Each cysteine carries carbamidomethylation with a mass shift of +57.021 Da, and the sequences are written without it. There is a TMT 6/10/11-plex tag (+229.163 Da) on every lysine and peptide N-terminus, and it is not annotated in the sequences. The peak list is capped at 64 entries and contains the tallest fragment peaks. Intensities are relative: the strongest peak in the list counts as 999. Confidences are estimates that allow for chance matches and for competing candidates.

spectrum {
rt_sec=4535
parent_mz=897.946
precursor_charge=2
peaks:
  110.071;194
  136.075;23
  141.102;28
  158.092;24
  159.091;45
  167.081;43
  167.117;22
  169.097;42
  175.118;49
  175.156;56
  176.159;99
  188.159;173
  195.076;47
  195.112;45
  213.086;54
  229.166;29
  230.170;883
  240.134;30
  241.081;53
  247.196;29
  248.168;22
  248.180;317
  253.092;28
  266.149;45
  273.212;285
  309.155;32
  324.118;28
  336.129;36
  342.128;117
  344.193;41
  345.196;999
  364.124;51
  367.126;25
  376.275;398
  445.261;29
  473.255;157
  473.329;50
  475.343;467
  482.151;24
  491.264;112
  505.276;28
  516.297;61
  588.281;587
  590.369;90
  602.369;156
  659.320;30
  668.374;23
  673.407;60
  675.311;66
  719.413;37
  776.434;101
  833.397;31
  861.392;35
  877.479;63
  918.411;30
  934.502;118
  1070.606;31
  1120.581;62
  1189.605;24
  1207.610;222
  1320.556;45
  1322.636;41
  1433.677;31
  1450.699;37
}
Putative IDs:
* N(deam)QN(deam)SWGTGEDVK - very strong
Mods: deamidation on N1 and deamidation on N3
Formula: C71[13C]8H121N17[15N]2O28
Monoisotopic mass: 1793.8838 Da
Backbone bonds with an ion: 11 of 11
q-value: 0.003
Organism: Homo sapiens
Observed mass: 1793.877 Da
Interpreted peaks:
376.275: y1
475.343: y2
590.369: y3
719.413: y4
776.434: y5
877.479: y6
934.502: y7
1120.581: y8
1207.610: y9
1322.636: y10
1450.699: y11
345.196: b1
473.255: b2
588.281: b3
675.311: b4
861.392: b5
918.411: b6
1320.556: b10
1189.605: y9-H2O
1433.677: y11-NH3
445.261: a2
833.397: a5
159.091: W immonium
230.170: cleaved tag

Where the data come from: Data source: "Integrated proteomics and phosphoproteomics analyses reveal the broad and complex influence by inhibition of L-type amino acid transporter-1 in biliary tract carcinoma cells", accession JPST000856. Species sampled: Homo sapiens. The sample: strain: KKU-213; material: biliary tract cancer cells; extract: whole proteome. The digest was prepared with trypsin. Run on Q Exactive.